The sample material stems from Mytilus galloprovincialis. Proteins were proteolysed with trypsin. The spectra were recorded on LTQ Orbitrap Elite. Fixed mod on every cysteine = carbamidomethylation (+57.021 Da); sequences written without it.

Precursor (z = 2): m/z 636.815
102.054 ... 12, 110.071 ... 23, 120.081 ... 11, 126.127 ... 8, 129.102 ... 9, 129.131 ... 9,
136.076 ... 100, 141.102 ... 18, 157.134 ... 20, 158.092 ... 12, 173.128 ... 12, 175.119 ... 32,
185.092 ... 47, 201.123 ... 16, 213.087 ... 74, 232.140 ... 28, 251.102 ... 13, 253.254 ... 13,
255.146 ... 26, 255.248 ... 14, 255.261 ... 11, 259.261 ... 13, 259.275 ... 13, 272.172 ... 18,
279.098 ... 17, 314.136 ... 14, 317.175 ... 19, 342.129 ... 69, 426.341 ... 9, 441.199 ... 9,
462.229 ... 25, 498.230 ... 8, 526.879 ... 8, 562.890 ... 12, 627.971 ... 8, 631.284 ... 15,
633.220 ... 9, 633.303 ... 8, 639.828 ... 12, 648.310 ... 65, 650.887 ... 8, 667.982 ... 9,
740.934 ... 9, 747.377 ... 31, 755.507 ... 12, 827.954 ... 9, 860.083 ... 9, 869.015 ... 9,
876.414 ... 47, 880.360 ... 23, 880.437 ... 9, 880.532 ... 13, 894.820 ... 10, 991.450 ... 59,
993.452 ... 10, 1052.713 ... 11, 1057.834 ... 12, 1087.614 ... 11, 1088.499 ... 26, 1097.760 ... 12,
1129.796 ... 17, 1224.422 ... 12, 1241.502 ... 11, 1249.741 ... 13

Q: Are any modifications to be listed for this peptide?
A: No, there is none to report.

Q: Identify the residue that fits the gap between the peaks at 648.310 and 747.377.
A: Between the peaks lies a gap of 99.067, matching valine (V), for which the residue mass is 99.068.

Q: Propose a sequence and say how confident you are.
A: LAPDEVWTEGR (confidence 99%)

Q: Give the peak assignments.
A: imm E at 102.05; a2 at 157.13; y1-NH3 at 158.09; y1 at 175.12; y2 at 232.14; int PDE at 342.13; int PDEV at 441.20; y4 at 462.23; y5-NH3 at 631.28; y5 at 648.31; y6 at 747.38; y7 at 876.41; y8 at 991.45; y9 at 1088.50